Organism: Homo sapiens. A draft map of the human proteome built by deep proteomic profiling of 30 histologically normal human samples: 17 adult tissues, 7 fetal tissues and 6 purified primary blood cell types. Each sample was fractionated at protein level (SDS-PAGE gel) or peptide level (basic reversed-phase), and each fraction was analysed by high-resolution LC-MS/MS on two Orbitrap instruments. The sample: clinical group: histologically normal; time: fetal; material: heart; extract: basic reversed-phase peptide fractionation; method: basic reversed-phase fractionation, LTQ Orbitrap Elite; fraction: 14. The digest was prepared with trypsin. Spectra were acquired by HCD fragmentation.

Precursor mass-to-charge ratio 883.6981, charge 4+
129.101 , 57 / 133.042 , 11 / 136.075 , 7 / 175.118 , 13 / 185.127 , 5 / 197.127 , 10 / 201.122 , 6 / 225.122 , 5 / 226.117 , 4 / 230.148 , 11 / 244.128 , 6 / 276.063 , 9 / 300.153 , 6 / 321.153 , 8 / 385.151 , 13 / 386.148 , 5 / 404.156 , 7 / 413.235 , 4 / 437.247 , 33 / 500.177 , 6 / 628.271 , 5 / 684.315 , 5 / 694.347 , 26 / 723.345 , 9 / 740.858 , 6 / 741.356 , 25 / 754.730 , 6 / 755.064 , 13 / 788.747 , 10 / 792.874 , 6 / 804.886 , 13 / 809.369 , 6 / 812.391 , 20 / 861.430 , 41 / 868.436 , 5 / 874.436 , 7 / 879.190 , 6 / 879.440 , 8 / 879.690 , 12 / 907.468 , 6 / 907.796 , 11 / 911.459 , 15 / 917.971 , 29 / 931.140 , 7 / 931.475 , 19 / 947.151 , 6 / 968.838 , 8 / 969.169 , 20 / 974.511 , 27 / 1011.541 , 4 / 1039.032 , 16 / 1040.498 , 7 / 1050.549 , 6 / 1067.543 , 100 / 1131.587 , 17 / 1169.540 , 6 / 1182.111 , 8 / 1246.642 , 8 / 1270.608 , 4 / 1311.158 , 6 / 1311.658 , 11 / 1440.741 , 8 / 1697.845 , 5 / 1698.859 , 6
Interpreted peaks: [(175.118, "y1"), (437.247, "y3"), (694.347, "y6"), (809.369, "y7"), (684.315, "y11++"), (740.858, "y12++"), (804.886, "y13++"), (861.430, "y14++"), (917.971, "y15++"), (974.511, "y16++"), (1039.032, "y17++"), (1067.543, "y18++"), (1131.587, "y19++"), (754.730, "y19+++"), (1182.111, "y20++"), (1246.642, "y21++"), (1311.158, "y22++"), (874.436, "y22+++"), (907.468, "y23+++"), (931.140, "y24+++"), (968.838, "y25+++"), (1011.541, "y26+++"), (225.122, "b2"), (385.151, "b3"), (500.177, "b4"), (628.271, "b5"), (741.356, "b6"), (812.391, "b7"), (911.459, "b8"), (1040.498, "b9"), (1169.540, "b10"), (792.874, "b14++"), (321.153, "y2-NH3"), (723.345, "b6-H2O"), (197.127, "a2"), (879.190, "precursor-H2O++++"), (879.440, "precursor-NH3++++"), (185.127, "int LA"), (230.148, "int TK"), (244.128, "int DK"), (276.063, "int C[Carbamidomethyl]D"), (300.153, "int AVE"), (404.156, "int C[Carbamidomethyl]DK"), (413.235, "int LAVE"), (133.042, "immonium C(cam)"), (136.075, "immonium Y"), (755.064, "y19+++ M+1"), (879.690, "precursor-NH3++++ M+1"), (907.796, "y23+++ M+1"), (931.475, "y24+++ M+1"), (969.169, "y25+++ M+1"), (1311.658, "y22++ M+1")]
Suggested sequence: [Gln->pyro-Glu]-QIC[Carbamidomethyl]DKLAVEETKGELLLQLC[Carbamidomethyl]RLEDAADVYR (confident, 99%)
Error: -3.3 ppm; Share of listed intensity explained: 85%